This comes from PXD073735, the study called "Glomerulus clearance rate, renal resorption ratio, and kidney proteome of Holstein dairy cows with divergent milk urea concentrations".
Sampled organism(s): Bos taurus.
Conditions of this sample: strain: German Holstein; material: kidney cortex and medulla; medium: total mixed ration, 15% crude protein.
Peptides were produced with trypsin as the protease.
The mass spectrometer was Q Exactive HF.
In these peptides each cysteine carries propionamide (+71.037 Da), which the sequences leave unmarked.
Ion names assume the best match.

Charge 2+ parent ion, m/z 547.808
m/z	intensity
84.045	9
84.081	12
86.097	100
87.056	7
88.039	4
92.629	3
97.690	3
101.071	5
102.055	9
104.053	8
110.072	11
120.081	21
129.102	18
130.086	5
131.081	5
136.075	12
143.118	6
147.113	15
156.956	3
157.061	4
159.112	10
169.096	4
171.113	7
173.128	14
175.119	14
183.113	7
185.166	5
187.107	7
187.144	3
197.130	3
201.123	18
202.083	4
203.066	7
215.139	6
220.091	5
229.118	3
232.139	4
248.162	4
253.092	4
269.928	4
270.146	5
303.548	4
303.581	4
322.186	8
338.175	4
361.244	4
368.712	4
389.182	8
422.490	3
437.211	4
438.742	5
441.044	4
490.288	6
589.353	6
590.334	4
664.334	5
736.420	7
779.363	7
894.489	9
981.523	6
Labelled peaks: 147.113 -> y1, 248.162 -> y2, 361.244 -> y3, 490.288 -> y4, 589.353 -> y5, 736.420 -> y6, 368.712 -> y6^2+, 894.489 -> y8, 981.523 -> y9, 201.123 -> b2, 129.102 -> y1-H2O, 130.086 -> y1-NH3, 438.742 -> y8-H2O^2+, 183.113 -> b2-H2O, 270.146 -> b3-H2O, 173.128 -> a2, 187.144 -> int LT-CO, 215.139 -> int LT, 229.118 -> int VE, 84.045 -> E-H2O immonium, 84.081 -> K-NH3 immonium, 86.097 -> L/I immonium, 102.055 -> E immonium, 120.081 -> F immonium
ID: LSSAFVELTK
P(correct): 99%
Elemental formula: C50H83N11O16; Calculated monoisotopic mass: 1093.6019 Da; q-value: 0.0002; From protein: Phosphoacetylglucosamine mutase (PGM3, A0A3Q1LUV2); Observed mass: 1093.601 Da; Residues the ladder does not order: S3-A4